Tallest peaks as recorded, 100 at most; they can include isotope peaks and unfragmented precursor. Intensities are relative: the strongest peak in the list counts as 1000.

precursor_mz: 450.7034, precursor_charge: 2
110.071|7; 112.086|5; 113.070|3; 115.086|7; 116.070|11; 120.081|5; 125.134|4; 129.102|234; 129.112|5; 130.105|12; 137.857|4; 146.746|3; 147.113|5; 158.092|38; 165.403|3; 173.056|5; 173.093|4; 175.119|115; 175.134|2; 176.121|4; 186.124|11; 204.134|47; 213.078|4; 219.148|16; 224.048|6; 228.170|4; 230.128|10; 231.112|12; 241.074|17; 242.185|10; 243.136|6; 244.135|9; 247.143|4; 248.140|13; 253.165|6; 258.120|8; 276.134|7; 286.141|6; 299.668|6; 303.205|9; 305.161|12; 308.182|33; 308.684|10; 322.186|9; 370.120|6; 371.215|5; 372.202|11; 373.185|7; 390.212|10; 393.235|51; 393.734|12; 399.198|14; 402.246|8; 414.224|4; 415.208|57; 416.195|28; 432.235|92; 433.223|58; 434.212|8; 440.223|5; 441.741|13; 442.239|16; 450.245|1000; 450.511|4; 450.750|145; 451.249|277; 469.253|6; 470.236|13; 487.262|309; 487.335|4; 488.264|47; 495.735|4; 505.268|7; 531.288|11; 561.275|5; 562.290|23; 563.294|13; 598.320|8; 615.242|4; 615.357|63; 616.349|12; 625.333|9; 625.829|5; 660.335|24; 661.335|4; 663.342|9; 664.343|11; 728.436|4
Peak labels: y1 +R at 175.119; y4 +GGL at 402.246; y5 +E at 531.288; y6 +E at 660.335; y7^2 +H at 399.198; b2 +CH at 241.074; b3 +E at 370.120; y1-NH3 at 158.092; a2 at 213.078; imm. H at 110.071; imm. R-NH3 at 112.086; imm. R at 129.112; y1 isotope at 176.121; y6 isotope at 661.335
Best hit: CHEEGGLR - probable
Precursor mass error: +0.3 ppm | Intensity explained: 8% | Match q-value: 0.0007 | Taxon: Akkermansia muciniphila | Precursor neutral mass: 899.392 Da

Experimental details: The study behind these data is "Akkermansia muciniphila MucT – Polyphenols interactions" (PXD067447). Source organism: Akkermansia muciniphila ATCC BAA-835. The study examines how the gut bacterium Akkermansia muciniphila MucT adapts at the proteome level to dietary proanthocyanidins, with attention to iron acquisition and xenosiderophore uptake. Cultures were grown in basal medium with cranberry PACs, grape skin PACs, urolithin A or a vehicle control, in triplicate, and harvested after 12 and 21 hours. Conditions of this sample: strain: MucT (ATCC BAA-835); material: cells; medium: basal medium; treatment: vehicle control; time: 21 h. Cleavage enzyme: trypsin. How were the spectra acquired? On Orbitrap Exploris 480, using HCD.